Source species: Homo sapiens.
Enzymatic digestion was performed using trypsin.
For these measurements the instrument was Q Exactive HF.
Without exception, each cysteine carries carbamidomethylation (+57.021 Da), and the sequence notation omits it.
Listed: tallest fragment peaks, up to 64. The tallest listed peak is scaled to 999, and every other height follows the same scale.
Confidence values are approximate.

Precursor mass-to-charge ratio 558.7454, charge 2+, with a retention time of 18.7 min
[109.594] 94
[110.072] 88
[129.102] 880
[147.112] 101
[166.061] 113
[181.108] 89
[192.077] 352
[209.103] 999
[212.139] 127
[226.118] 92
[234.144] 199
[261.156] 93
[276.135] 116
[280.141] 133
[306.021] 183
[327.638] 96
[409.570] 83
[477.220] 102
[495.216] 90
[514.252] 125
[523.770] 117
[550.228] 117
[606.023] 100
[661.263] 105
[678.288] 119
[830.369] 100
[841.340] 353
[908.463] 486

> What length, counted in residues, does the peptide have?
Its length is 8 residues.

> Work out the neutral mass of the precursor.
1115.476 Da; that is (m/z − 1.00728) times 2.

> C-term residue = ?
Lysine, symbol K.

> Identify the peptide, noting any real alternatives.
M(+15.99)KYQECNK
Certainty: 0.99

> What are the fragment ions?
129.102 = y1-H2O, 841.340 = y6, 212.139 = b2-CH4SO, 678.288 = y5, 550.228 = y4, 276.135 = b2, 661.263 = y5-NH3, 147.112 = y1, 261.156 = y2